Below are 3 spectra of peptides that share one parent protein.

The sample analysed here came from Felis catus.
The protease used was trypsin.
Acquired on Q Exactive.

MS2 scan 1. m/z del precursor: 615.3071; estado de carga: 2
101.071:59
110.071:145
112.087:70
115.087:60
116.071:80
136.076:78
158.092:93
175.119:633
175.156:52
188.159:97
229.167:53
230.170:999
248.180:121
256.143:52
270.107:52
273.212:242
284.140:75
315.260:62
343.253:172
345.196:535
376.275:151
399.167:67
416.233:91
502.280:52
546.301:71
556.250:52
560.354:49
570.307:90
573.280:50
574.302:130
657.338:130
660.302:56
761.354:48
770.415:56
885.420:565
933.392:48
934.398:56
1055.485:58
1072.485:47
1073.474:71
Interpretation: [TMT6plex]-DPQSPWDR (probable, 95%)
Marked peaks:
101.071:59 imm Q
110.071:145 ?
112.087:70 imm R-NH3
115.087:60 ?
116.071:80 ?
136.076:78 ?
158.092:93 y1-NH3
175.119:633 y1
175.156:52 ?
188.159:97 ?
229.167:53 ?
230.170:999 cleaved tag
248.180:121 ?
256.143:52 ?
270.107:52 ?
273.212:242 ?
284.140:75 ?
315.260:62 ?
343.253:172 ?
345.196:535 b1
376.275:151 ?
399.167:67 internal PWD
416.233:91 ?
502.280:52 ?
546.301:71 ?
556.250:52 y4-NH3
560.354:49 ?
570.307:90 b3
573.280:50 y4
574.302:130 ?
657.338:130 b4
660.302:56 y5
761.354:48 ?
770.415:56 ?
885.420:565 y7
933.392:48 ?
934.398:56 ?
1055.485:58 ?
1072.485:47 ?
1073.474:71 ?

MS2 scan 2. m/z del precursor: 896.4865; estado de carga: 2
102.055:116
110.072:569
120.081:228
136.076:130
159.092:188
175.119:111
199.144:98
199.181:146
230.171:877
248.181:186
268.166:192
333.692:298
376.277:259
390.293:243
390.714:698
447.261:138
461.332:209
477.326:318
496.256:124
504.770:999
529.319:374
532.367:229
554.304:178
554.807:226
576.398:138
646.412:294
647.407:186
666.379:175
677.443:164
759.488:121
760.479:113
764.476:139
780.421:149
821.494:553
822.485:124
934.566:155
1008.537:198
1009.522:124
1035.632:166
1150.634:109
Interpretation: LLDNWDTLGSTVTK[TMT6plex] (confident, 99%)
Marked peaks:
102.055:116 ?
110.072:569 ?
120.081:228 ?
136.076:130 ?
159.092:188 imm W
175.119:111 ?
199.144:98 ?
199.181:146 a2
230.171:877 cleaved tag
248.181:186 ?
268.166:192 ?
333.692:298 ?
376.277:259 y1
390.293:243 ?
390.714:698 ?
447.261:138 ?
461.332:209 ?
477.326:318 y2
496.256:124 ?
504.770:999 ?
529.319:374 ?
532.367:229 ?
554.304:178 ?
554.807:226 ?
576.398:138 y3
646.412:294 ?
647.407:186 ?
666.379:175 ?
677.443:164 y4
759.488:121 ?
760.479:113 ?
764.476:139 y5
780.421:149 ?
821.494:553 y6
822.485:124 ?
934.566:155 y7
1008.537:198 ?
1009.522:124 ?
1035.632:166 y8
1150.634:109 ?

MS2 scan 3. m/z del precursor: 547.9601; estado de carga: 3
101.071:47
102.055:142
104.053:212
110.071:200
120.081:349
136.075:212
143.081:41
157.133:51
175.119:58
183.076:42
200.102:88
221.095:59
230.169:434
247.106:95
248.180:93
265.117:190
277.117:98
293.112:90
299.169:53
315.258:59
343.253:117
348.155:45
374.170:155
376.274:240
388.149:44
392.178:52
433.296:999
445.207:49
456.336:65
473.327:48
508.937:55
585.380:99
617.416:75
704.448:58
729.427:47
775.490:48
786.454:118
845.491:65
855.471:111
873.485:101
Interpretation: EYVAQFEASALGK[TMT6plex] (confident, 99%)
Marked peaks:
101.071:47 imm Q
102.055:142 a1
104.053:212 ?
110.071:200 ?
120.081:349 imm F
136.075:212 imm Y
143.081:41 ?
157.133:51 ?
175.119:58 ?
183.076:42 ?
200.102:88 internal AQ
221.095:59 ?
230.169:434 cleaved tag
247.106:95 ?
248.180:93 ?
265.117:190 a2
277.117:98 internal FE
293.112:90 b2
299.169:53 internal VAQ
315.258:59 ?
343.253:117 ?
348.155:45 internal FEA
374.170:155 b3-H2O
376.274:240 y1
388.149:44 ?
392.178:52 b3
433.296:999 y2
445.207:49 b4-H2O
456.336:65 ?
473.327:48 ?
508.937:55 ?
585.380:99 ?
617.416:75 y4
704.448:58 y5
729.427:47 ?
775.490:48 y6
786.454:118 ?
845.491:65 ?
855.471:111 ?
873.485:101 ?

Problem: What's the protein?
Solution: Apolipoprotein A-I (APOA1, A0ABI7YH13).

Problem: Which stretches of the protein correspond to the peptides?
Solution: DPQSPWDR (76-83), EYVAQFEASALGK (101-113), LLDNWDTLGSTVTK (119-132).

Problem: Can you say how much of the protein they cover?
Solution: Residue count: 35 covered of 316 total (11%).